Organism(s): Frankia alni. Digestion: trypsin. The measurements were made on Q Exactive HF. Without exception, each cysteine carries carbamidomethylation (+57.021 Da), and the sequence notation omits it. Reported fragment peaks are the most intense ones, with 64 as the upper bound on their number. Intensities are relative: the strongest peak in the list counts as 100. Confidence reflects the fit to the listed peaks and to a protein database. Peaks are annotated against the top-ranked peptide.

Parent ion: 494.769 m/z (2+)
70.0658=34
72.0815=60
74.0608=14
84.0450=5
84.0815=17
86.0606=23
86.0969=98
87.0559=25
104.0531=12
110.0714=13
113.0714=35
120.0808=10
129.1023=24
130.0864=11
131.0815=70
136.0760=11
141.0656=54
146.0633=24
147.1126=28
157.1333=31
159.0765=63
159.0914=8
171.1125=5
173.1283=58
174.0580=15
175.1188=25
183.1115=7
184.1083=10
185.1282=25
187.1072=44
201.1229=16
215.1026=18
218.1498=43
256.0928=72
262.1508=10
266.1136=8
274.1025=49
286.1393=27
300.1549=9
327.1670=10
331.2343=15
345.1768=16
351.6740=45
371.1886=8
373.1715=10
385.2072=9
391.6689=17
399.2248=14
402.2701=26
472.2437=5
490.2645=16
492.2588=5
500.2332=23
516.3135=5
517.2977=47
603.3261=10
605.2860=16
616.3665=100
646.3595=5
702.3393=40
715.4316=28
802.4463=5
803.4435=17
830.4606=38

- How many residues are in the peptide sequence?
  Residues: 10.

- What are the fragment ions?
  147.1126: y1 +K
218.1498: y2 +A
331.2343: y3 +I
402.2701: y4 +A
517.2977: y5 +D
616.3665: y6 +V
715.4316: y7 +V
830.4606: y8 +D
159.0765: b2 +GT
274.1025: b3 +D
373.1715: b4 +V
472.2437: b5 +V
129.1023: y1-H2O
130.0864: y1-NH3
201.1229: y2-NH3
141.0656: b2-H2O
256.0928: b3-H2O
131.0815: a2
345.1768: a4
157.1333: internal-AI-CO
185.1282: internal-AI
187.1072: internal-DV-CO
215.1026: internal-DV
286.1393: internal-VDA
300.1549: internal-DAI
385.2072: internal-VVDA
399.2248: internal-VDAI
72.0815: V immonium
74.0608: T immonium
84.0815: K-NH3 immonium
86.0969: L/I immonium

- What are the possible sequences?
  GTDVVDAIAK
Reliability: high

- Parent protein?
  Peptidyl-prolyl cis-trans isomerase (fkpA, Q0RB00), residues 141 to 150.

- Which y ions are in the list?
  y1, y2, y3, y4, y5, y6, y7 and y8.

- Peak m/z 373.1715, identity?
  At m/z 373.1715: b4, corresponding to the first 4 residues (GTDV), charge 1+.

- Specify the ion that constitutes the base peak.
  m/z 616.3665 is labelled y6, which refers to the last 6 residues (VDAIAK), charge 1+.